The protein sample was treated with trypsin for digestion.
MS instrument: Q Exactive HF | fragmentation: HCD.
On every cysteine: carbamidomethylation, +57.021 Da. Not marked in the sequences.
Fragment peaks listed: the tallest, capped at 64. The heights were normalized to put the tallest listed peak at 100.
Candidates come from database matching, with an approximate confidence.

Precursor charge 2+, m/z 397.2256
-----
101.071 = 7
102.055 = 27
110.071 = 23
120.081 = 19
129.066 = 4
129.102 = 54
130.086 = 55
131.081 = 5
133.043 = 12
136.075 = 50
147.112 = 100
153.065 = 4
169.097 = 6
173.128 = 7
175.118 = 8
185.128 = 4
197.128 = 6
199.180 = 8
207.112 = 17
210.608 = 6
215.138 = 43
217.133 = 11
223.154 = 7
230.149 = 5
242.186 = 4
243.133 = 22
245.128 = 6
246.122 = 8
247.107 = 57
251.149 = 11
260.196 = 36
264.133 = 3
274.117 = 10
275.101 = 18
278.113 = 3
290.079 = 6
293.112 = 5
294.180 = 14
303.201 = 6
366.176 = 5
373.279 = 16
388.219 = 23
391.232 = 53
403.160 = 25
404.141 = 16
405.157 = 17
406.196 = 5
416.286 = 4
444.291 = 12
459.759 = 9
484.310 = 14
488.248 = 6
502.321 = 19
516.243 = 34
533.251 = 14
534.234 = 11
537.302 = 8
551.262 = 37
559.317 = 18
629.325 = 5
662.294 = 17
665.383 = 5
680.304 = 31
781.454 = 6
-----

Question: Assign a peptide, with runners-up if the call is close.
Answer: AGYELLK
Probability correct: 98%
Close rivals: none

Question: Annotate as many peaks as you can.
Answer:
147.112 → y1
130.086 → y1-17
129.102 → y1-18
136.075 → Y immonium
260.196 → y2
516.243 → b5-18
102.055 → E immonium
403.160 → b4-18
388.219 → p-18^2
502.321 → y4
373.279 → y3
484.310 → y4-18
274.117 → b3-18
101.071 → a2
665.383 → y5
629.325 → b6-18
406.196 → YEL internal
242.186 → y2-18
129.066 → b2
264.133 → a3

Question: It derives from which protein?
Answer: Mannan-binding lectin serine protease 1-like (LOC116292343, A0A6P8HI13, Actinia tenebrosa), residues 170 to 176.

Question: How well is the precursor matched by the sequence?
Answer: Theoretical m/z 397.2264; mass error -1.9 ppm.

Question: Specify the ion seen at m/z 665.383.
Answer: Peak at m/z 665.383, assigned y5: the last 5 residues (YELLK), charge 1+.